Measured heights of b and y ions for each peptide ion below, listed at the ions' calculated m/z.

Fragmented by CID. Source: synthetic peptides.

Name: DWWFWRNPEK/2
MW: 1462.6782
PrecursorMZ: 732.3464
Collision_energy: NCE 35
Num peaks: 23
276.155 1 y(2)
302.114 9 b(2)
322.180 1 y(5)++
373.208 8 y(3)
415.219 1 y(6)++
487.251 5 y(4)
488.193 12 b(3)
489.224 3 b(6)++
546.246 1 b(7)++
581.793 30 y(8)++
594.772 1 b(8)++
635.261 4 b(4)
643.352 13 y(5)
659.294 2 b(9)++
674.833 100 y(9)++
821.341 2 b(5)
829.432 25 y(6)
976.500 32 y(7)
977.442 22 b(6)
1091.485 16 b(7)
1162.579 7 y(8)
1188.537 1 b(8)
1317.580 12 b(9)

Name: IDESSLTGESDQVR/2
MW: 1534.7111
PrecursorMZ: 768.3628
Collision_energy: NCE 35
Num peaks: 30
229.118 2 b(2)
274.187 3 y(2)
358.161 4 b(3)
402.246 7 y(3)
445.193 4 b(4)
446.212 1 y(8)++
502.754 1 y(9)++
517.273 13 y(4)
532.225 6 b(5)
546.270 1 y(10)++
589.786 1 y(11)++
604.305 40 y(5)
645.309 17 b(6)
654.307 7 y(12)++
711.821 5 y(13)++
733.348 17 y(6)
746.357 12 b(7)
790.369 92 y(7)
803.378 3 b(8)
891.417 100 y(8)
932.421 11 b(9)
1004.501 25 y(9)
1019.453 3 b(10)
1091.533 18 y(10)
1134.480 4 b(11)
1178.565 11 y(11)
1262.538 4 b(12)
1307.607 2 y(12)
1361.607 7 b(13)
1422.634 1 y(13)

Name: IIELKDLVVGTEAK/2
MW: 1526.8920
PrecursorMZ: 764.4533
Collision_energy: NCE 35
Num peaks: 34
218.150 3 y(2)
227.175 10 b(2)
347.193 5 y(3)
352.203 1 y(7)++
356.218 37 b(3)
413.258 7 b(7)++
448.240 6 y(4)
466.258 5 y(9)++
469.302 34 b(4)
505.262 40 y(5)
512.326 6 b(9)++
530.306 10 y(10)++
586.848 35 y(11)++
591.361 17 b(11)++
597.397 9 b(5)
604.330 47 y(6)
651.369 48 y(12)++
691.401 56 b(13)++
703.398 34 y(7)
707.911 41 y(13)++
712.424 26 b(6)
816.483 31 y(8)
825.508 19 b(7)
924.576 23 b(8)
931.509 100 y(9)
1023.645 34 b(9)
1059.604 73 y(10)
1080.666 8 b(10)
1172.688 34 y(11)
1181.714 10 b(11)
1301.731 23 y(12)
1310.757 14 b(12)
1381.794 37 b(13)
1414.815 1 y(13)

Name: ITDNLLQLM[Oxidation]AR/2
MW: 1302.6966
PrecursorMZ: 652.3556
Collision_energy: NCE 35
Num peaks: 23
215.139 2 b(2)
246.156 4 y(2)
317.671 1 y(5)++
330.166 2 b(3)
374.213 3 y(6)++
393.191 10 y(3)
444.209 6 b(4)
487.776 5 y(8)++
506.276 30 y(4)
545.290 7 y(9)++
557.293 12 b(5)
595.814 14 y(10)++
634.334 100 y(5)
670.377 9 b(6)
747.418 25 y(6)
798.436 10 b(7)
860.502 7 y(7)
911.520 5 b(8)
974.545 6 y(8)
1058.555 4 b(9)
1089.572 8 y(9)
1129.592 5 b(10)
1190.620 1 y(10)

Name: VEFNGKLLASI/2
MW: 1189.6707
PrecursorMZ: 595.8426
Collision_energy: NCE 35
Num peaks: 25
219.134 32 y(2)
229.118 39 b(2)
290.171 15 y(3)
338.177 1 b(6)++
351.231 2 y(7)++
376.187 10 b(3)
403.255 4 y(4)
408.253 1 y(8)++
451.261 2 b(8)++
481.787 33 y(9)++
490.230 17 b(4)
516.339 29 y(5)
530.295 64 b(10)++
546.308 8 y(10)++
547.251 12 b(5)
644.434 6 y(6)
675.346 5 b(6)
701.456 25 y(7)
788.430 8 b(7)
815.499 24 y(8)
901.514 44 b(8)
962.567 100 y(9)
972.551 60 b(9)
1059.583 12 b(10)
1091.609 1 y(10)

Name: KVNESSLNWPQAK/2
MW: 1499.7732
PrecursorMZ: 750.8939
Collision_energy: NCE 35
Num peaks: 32
218.150 3 y(2)
228.171 2 b(2)
323.164 1 b(6)++
342.214 3 b(3)
346.208 3 y(3)
372.195 1 y(6)++
428.737 1 y(7)++
443.261 100 y(4)
471.256 9 b(4)
472.253 3 y(8)++
558.288 5 b(5)
578.293 3 b(10)++
580.291 1 y(10)++
629.341 37 y(5)
637.312 3 y(11)++
642.323 8 b(11)++
645.320 8 b(6)
677.841 9 b(12)++
686.846 14 y(12)++
743.383 32 y(6)
758.404 8 b(7)
856.468 18 y(7)
872.447 23 b(8)
943.500 33 y(8)
1030.532 73 y(9)
1058.526 79 b(9)
1155.579 3 b(10)
1159.574 19 y(10)
1273.617 59 y(11)
1283.638 15 b(11)
1354.675 24 b(12)
1372.686 38 y(12)

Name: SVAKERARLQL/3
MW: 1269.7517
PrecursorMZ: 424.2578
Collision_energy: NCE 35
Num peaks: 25
132.102 2 y(1)
187.108 34 b(2)
193.624 1 b(4)++
258.145 2 b(3)
260.160 1 y(2)
265.176 1 y(4)++
300.695 1 y(5)++
336.195 2 b(6)++
371.714 7 b(7)++
373.245 1 y(3)
386.240 1 b(4)
443.267 8 y(7)++
449.764 1 b(8)++
506.307 3 b(9)++
515.282 2 b(5)
529.346 1 y(4)
542.833 100 y(9)++
570.336 59 b(10)++
592.367 15 y(10)++
600.383 2 y(5)
671.383 1 b(6)
742.421 1 b(7)
756.484 1 y(6)
885.526 1 y(7)
1011.606 1 b(9)